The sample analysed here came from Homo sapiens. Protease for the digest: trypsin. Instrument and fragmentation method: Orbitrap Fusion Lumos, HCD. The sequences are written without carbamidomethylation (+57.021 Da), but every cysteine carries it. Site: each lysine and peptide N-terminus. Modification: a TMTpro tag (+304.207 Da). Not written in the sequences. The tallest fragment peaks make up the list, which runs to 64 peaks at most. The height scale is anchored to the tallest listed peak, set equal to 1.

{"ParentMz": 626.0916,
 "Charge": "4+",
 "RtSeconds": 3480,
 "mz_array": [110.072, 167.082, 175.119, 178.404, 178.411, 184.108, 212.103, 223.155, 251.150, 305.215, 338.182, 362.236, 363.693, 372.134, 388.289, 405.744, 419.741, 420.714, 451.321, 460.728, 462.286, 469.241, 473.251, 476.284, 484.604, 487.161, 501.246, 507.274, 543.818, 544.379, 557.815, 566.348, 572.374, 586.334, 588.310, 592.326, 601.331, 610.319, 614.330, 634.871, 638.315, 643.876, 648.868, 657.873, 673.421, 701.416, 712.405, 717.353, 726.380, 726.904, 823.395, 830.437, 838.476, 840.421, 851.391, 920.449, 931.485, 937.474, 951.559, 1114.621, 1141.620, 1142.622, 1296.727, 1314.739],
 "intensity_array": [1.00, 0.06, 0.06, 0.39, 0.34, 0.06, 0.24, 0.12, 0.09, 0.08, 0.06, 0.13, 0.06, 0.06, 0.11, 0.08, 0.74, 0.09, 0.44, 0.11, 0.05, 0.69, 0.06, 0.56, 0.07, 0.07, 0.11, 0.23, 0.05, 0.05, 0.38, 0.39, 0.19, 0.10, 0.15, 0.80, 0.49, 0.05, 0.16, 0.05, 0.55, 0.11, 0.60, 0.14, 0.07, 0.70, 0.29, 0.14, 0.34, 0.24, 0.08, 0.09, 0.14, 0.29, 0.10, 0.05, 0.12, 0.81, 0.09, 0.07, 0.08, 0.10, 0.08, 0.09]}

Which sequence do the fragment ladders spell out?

The precursor has m/z 626.0916 and charge 4+, which gives a neutral mass of 2500.337 Da.

Beginning at water plus a proton (19.018), read the y ions from the C-terminus:
y1 451.321: +432.303 = K(+304.21)
y2 566.348: +115.027 = D
y3 726.380: +160.032 = C(+57.02)
y4 840.421: +114.041 = N
y5 937.474: +97.053 = P
From the last y ion up to MH+: 1563.87 = a gap (residues unknown)

Take a proton (1.007) as the start and read the b series from the N-terminus:
b1 362.236: +361.229 = G with the terminal +304.21
b3 572.374: +210.138 = a gap that fits L/I + P (order open)
b4 701.416: +129.042 = E
b5 838.476: +137.060 = H
b6 951.559: +113.083 = L/I
b7 1114.621: +163.062 = Y
b9 1314.739: +200.118 = a gap that fits L/I + S, or T + V (order open)

Between the cleavages of b 1314.739 and y 937.474, by the precursor mass: 250.14 = a gap that fits H + L/I (order open)

That gives G<gap 210.138>EHLY<gap 200.118><gap 250.14>PNCDK; these steps do not settle the rest. L stands for leucine or isoleucine, which have the same mass.

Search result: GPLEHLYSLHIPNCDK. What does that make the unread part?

PL accounts for the 210.138 gap (calc. 210.137).
SL accounts for the 200.118 gap (calc. 200.116).
HI accounts for the 250.14 gap (calc. 250.143).
Peptide mass: 2500.339 Da (calculated).

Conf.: 99%
Annotation:
  110.072 imm. H
  184.108 int(PN-28)
  212.103 int(PN)
  223.155 int(HL-28)
  251.150 int(HL)
  305.215 cleaved tag
  338.182 int(SLH)
  362.236 b1
  363.693 y3^2
  372.134 int(PNC)
  419.741 b5^2
  420.714 y4^2
  451.321 y1
  460.728 y5-17^2
  469.241 y5^2
  476.284 b6^2
  484.604 b10^3
  487.161 int(PNCD)
  501.246 int(HLYS)
  544.379 a3
  557.815 b7^2
  566.348 y2
  572.374 b3
  592.326 b8-18^2
  601.331 b8^2
  648.868 b9-18^2
  657.873 b9^2
  673.421 a4
  701.416 b4
  726.380 y3
  823.395 y4-17
  838.476 b5
  840.421 y4
  920.449 y5-17
  937.474 y5
  951.559 b6
  1114.621 b7
  1296.727 b9-18
  1314.739 b9